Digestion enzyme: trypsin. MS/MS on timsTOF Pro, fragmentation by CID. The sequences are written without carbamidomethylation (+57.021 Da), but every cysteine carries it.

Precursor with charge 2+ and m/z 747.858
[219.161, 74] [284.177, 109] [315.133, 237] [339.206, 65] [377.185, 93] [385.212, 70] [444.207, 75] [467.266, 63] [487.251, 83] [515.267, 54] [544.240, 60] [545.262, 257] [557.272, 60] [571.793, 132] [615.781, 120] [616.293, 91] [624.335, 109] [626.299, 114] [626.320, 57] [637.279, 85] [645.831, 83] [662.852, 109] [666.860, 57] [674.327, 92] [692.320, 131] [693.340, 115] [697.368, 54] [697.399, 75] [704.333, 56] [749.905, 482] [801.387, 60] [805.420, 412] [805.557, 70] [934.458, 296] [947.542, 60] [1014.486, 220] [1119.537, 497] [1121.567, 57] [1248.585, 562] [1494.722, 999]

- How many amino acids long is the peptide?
  It contains 12 residues.

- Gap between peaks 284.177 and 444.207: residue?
  Gap of 160.030 observed, consistent with residue mass 160.031 for cysteine (C) with carbamidomethylation.

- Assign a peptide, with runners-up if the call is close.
  FVEGQELFTCHK, 99%

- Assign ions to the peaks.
  1494.722 = prec, 1248.585 = y10, 1119.537 = y9, 805.420 = y6, 934.458 = y7, 545.262 = y4, 315.133 = EGQ internal, 692.320 = y5, 615.781 = y10-H2O^2, 284.177 = y2, 674.327 = y11^2, 616.293 = y10-NH3^2, 444.207 = y3, 544.240 = b5-NH3

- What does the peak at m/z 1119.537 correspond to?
  That's y9 at m/z 1119.537, in other words the last 9 residues (GQELFTCHK), charge 1+.

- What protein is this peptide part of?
  Zinc finger PHD-type domain-containing protein (AN1_LOCUS3327, A0A654EK13), residues 55 to 66 (shared; other genes: 3).